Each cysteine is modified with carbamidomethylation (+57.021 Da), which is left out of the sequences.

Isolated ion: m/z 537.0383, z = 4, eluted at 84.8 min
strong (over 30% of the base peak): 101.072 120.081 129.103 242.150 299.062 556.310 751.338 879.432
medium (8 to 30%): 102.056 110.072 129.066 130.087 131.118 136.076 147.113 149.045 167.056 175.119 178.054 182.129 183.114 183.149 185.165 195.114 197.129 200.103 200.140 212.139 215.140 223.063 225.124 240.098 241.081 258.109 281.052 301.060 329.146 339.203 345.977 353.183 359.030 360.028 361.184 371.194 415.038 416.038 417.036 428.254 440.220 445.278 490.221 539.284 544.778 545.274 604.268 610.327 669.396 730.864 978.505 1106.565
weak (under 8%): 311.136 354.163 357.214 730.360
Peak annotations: 101.07 imm Q | 102.06 imm E | 120.08 imm F | 175.12 y1 | 311.14 EAQ-18 internal | 329.15 EAQ internal | 339.20 b3-18 | 353.18 LQE-18 internal | 357.21 b3 | 361.18 y3 | 371.19 LQE internal | 428.25 b4 | 440.22 y7^2 | 490.22 y4 | 539.28 b5-17 | 544.78 y9-18^2 | 545.27 y9-17^2 | 556.31 b5 | 604.27 y5 | 610.33 y10^2 | 669.40 b6 | 730.36 y12-17^2 | 730.86 y12-17^2+i | 751.34 y6 | 879.43 y7 | 978.51 y8 | 1106.57 y9
Ranked matches: {"KVEAQLQELQVKFNEGER": "99%"}
Elemental formula: C93H153N27O31; Theoretical neutral mass: 2144.1226 Da; Error: +0.7 ppm; Intensity explained: 47%; Cleavages seen: 13 of 17; Source protein: Myosin-9 (MYH9, P35579); Protein positions: 1249-1266; Taxon: Homo sapiens; Measured neutral mass: 2144.124 Da

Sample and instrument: The sample was taken from Homo sapiens. Sample details: material: peripheral blood mononuclear cells; treatment: inflammatory stimulation; extract: cytoplasmic protein fraction; method: Q Exactive, shotgun LC-MS/MS. Proteins were subjected to digestion with trypsin. Ions fragmented via HCD.